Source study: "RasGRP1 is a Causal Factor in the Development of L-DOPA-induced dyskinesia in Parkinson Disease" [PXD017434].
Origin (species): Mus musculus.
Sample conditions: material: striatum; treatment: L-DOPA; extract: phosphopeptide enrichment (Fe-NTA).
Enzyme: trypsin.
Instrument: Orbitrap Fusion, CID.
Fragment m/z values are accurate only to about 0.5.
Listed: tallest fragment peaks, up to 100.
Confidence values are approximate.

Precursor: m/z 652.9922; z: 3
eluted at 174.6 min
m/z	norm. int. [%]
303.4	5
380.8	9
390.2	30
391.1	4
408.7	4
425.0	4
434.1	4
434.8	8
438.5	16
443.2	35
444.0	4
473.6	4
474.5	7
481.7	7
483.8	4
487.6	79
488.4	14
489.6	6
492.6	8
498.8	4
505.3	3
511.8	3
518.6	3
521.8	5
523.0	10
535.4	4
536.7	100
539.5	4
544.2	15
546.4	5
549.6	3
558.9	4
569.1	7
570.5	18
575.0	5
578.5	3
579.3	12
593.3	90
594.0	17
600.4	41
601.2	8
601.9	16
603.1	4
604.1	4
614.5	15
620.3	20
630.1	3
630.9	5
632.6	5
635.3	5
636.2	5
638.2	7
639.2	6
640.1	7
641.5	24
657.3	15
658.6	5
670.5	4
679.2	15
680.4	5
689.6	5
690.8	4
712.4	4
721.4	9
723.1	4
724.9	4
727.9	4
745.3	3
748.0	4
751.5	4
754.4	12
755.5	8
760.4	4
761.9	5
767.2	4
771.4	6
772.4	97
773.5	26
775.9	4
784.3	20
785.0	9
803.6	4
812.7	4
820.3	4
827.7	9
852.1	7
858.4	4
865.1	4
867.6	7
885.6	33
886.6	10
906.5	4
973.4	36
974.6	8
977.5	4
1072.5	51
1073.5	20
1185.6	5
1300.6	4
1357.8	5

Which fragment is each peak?
y3 390.2, y5 600.4, y6 657.3, y7 772.4, y8 885.6, y8 2+ 443.2, y9 2+ 492.6, b4 578.5, b5 745.3, b6 858.4, b7 973.4, b8 1072.5, b8 2+ 536.7, b9 1185.6, b9 2+ 593.3, b10 1300.6, b11 1357.8, b13 2+ 784.3, y7-H2O 754.4, y12-H3PO4 2+ 641.5, b6-H3PO4 760.4, b9-H3PO4 2+ 544.2, b10-H3PO4 2+ 601.9, b7 2+ or b8-H3PO4 2+ 487.6, b11 2+ or b12-H3PO4 2+ 679.2, y3 M+1 391.1, y5 M+1 601.2, y7 M+1 773.5, y8 M+1 886.6, b8 M+1 1073.5

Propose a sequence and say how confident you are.
[+229.1629]-GSGFS[+79.9663]LDVIDGPISQR (90%) / [+229.1629]-GS[+79.9663]GFSLDVIDGPISQR (5%)

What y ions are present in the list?
y3, y5, y6, y7, y8 and y9.

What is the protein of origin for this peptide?
Signal-induced proliferation-associated 1-like protein 1 (Sipa1l1, Q8C0T5), residues 254 to 269.